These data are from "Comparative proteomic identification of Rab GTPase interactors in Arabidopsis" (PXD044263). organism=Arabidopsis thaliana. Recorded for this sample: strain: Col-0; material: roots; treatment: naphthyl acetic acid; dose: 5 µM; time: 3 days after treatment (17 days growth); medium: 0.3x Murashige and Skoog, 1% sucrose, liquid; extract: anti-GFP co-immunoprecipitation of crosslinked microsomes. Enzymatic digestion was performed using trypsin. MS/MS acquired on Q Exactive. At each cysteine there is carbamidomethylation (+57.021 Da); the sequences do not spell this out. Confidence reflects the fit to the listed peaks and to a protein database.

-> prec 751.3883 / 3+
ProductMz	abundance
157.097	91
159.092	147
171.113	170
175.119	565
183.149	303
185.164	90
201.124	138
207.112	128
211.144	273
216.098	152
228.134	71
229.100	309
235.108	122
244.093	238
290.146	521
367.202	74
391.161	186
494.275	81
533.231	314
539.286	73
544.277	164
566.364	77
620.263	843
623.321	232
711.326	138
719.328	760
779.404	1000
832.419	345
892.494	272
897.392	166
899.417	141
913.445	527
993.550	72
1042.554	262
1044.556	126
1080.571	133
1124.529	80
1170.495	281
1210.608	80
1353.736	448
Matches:
- GVNWASFHPTLPLIVSGADDR, 90%
Mods: none | Monoisotopic mass: 2251.1386 Da | Mass error: +2.0 ppm | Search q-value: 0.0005
Ions assigned: y1 +R at 175.119, y2 +D at 290.146, y5 +GAD at 533.231, y6 +S at 620.263, y7 +V at 719.328, y8 +I at 832.419, y10 +PL at 1042.554, y13 +PTL at 1353.736, b2 +GV at 157.097, b8 at 899.417, b11 +PTL at 1210.608, internal LP-CO at 183.149, internal SF-CO at 207.112, internal LP at 211.144, internal SGA at 216.098, internal SF at 235.108, internal GAD at 244.093, immonium W at 159.092